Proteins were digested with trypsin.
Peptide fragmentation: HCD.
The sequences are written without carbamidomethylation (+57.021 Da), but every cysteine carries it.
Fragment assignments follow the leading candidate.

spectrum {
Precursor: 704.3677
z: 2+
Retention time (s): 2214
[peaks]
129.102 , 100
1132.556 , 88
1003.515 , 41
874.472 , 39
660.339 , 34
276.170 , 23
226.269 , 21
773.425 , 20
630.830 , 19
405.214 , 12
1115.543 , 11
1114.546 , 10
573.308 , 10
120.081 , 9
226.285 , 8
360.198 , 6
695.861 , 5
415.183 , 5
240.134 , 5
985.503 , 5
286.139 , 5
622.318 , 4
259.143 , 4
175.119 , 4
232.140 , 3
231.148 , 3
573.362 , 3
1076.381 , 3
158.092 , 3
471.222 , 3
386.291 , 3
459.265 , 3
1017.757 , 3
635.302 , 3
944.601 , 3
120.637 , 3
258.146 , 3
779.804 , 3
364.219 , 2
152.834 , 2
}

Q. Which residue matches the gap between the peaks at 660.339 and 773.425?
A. Delta = 113.086; match: leucine or isoleucine (L/I) (residue mass 113.084).

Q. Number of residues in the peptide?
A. The peptide is 12 residues long.

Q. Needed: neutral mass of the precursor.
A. Computed: 1406.721 Da. Method: (m/z − 1.00728) × 2.

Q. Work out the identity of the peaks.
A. [(175.119, "y1 +R"), (232.140, "y2 +G"), (360.198, "y3 +Q"), (459.265, "y4 +V"), (573.308, "y5 +N"), (660.339, "y6 +S"), (773.425, "y7 +L"), (874.472, "y8 +T"), (1003.515, "y9 +E"), (1132.556, "y10 +E"), (630.830, "y11++ +K"), (276.170, "b2 +FK"), (405.214, "b3 +E"), (635.302, "b5 +ET"), (158.092, "y1-NH3"), (985.503, "y9-H2O"), (1114.546, "y10-H2O"), (622.318, "y11-NH3++"), (259.143, "b2-NH3"), (240.134, "KE-H2O internal"), (258.146, "KE internal"), (120.081, "imm. F"), (1115.543, "y10-H2O 13C")]

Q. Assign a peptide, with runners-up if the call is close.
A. FKEETLSNVQGR
Confidence: 99%

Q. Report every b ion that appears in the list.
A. b2, b3 and b5.

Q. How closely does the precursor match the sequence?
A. The expected m/z is 704.3650, making the error +3.9 ppm.

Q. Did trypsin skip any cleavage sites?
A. Missed after K2; count 1.